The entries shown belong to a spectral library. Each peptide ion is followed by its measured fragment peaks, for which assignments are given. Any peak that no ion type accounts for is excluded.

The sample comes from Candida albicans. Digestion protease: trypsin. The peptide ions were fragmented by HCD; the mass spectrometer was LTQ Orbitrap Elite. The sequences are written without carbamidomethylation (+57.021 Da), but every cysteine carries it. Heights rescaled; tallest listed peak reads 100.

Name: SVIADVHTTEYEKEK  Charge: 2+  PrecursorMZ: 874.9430
110.072 28 imm. H
129.103 66 y1-H2O+
130.087 9 y1-NH3+
147.114 19 y1+
159.114 84 a2+
187.109 100 b2+
237.136 12 int(VH)
258.146 39 y2-H2O+
276.157 30 y2+
300.157 49 int(IAD)
300.194 56 b3+
371.231 18 b4+
404.253 27 y3+
468.247 10 b5-H2O+
486.259 37 b5+
533.297 11 y4+
573.779 10 y9-H2O++
582.784 17 y9++
689.829 10 y11++
696.361 18 y5+
722.386 15 b7+
725.351 22 y12++
781.893 29 y13++
825.406 9 y6+
865.940 15 parent-H2O++
866.440 20 parent-H2O++ isotope
926.453 20 y7+
1027.500 45 y8+
1053.526 8 b10+
1146.550 11 y9-H2O+
1164.559 59 y9+
1263.627 19 y10+
1345.635 14 b12+
1378.657 23 y11+
1449.695 28 y12+
Confidence: very strong, 99%

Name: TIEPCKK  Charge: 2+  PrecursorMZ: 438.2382
129.103 15 y1-H2O+
130.087 4 y1-NH3+
133.044 4 imm. C(cam)
147.113 3 y1+
187.145 100 a2+
215.140 23 b2+
275.209 6 y2+
322.167 6 y5-H2O++
386.187 6 int(PCK)
435.240 6 y3+
515.230 3 int(EPCK)
532.294 27 y4+
643.328 25 y5-H2O+
661.338 14 y5+
Confidence: very strong, 99%

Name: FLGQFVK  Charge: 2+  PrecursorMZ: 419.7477
101.072 4 imm. Q
120.082 100 imm. F
129.103 10 y1-H2O+
130.087 7 y1-NH3+
143.119 12 int(LG-CO)
147.114 14 y1+
171.114 12 int(LG)
186.088 17 int(GQ)
233.166 21 a2+
246.183 11 y2+
299.173 5 int(LGQ)
333.157 16 int(GQF)
393.252 7 y3+
578.334 20 y5+
691.417 8 y6+
Confidence: very strong, 99%